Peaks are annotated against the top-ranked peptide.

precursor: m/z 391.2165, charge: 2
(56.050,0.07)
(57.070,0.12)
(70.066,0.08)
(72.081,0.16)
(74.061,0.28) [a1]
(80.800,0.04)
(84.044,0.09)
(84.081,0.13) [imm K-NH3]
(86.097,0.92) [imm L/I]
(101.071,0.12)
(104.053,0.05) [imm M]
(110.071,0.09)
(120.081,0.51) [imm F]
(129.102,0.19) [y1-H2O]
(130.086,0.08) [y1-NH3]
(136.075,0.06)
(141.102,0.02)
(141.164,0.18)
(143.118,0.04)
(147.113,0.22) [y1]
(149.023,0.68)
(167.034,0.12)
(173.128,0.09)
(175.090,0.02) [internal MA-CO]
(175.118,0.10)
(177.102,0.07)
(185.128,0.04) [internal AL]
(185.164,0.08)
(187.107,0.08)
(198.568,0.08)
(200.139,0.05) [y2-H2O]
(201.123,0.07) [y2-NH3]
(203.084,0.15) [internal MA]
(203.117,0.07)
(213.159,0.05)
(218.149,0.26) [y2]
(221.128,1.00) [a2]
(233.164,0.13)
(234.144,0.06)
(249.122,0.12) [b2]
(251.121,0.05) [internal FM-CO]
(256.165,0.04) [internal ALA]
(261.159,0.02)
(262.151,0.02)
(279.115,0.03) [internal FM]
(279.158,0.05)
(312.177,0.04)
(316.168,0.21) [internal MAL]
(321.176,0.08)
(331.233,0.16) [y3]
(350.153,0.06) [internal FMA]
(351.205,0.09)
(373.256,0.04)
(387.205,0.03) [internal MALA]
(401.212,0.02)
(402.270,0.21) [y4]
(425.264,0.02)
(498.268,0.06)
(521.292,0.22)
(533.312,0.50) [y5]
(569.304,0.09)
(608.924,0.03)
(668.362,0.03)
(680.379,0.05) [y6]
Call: TFMALAK
ID confidence: 99%
Mods: none
Molecular formula: C36H60N8O9S
Theoretical neutral mass: 780.4204 Da
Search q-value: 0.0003
Residues whose order the peaks leave open: none

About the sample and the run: The sample analysed here came from Schistosoma mansoni. Experimental condition: material: esophageal fragment of adult worm; time: adult, 45 days after mouse infection. Digest: trypsin. Instrument of acquisition: Q Exactive HF.